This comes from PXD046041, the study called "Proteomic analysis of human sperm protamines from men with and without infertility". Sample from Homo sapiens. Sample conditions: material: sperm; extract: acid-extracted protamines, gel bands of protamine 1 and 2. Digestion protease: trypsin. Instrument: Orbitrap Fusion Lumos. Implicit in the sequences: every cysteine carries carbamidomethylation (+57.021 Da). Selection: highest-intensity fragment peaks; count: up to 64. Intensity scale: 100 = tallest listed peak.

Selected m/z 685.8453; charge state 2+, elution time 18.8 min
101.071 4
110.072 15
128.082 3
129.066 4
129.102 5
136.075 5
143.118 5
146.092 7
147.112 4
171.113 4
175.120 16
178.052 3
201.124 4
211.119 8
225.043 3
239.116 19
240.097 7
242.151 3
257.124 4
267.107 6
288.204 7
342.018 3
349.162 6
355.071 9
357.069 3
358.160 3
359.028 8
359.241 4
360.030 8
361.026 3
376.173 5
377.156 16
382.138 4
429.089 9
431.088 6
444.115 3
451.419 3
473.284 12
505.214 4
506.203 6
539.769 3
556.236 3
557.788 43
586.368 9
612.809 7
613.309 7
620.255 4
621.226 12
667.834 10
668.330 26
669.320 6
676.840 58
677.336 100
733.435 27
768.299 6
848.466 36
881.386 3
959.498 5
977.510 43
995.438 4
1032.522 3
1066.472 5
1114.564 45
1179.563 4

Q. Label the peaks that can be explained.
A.
- a1, 101.071
- Imm-H, 110.072
- y1, 175.120
- b2-H2O, 239.116
- b2-NH3, 240.097
- b2, 257.124
- int. HE, 267.107
- y2, 288.204
- y3, 359.241
- b3-H2O, 376.173
- b3-NH3, 377.156
- int. HED, 382.138
- y4, 473.284
- b4-H2O, 505.214
- b4-NH3, 506.203
- y9^2+, 557.788
- y5, 586.368
- y10-H2O^2+, 612.809
- y10-NH3^2+, 613.309
- b5-NH3, 621.226
- prec-H2O^2+, 676.840
- prec-NH3^2+, 677.336
- y6, 733.435
- b6-NH3, 768.299
- y7, 848.466
- b7-NH3, 881.386
- y8-H2O, 959.498
- y8, 977.510
- b9-NH3, 1066.472
- y9, 1114.564

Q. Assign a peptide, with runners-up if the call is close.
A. QQHEDFINAIR
Probability correct: 99%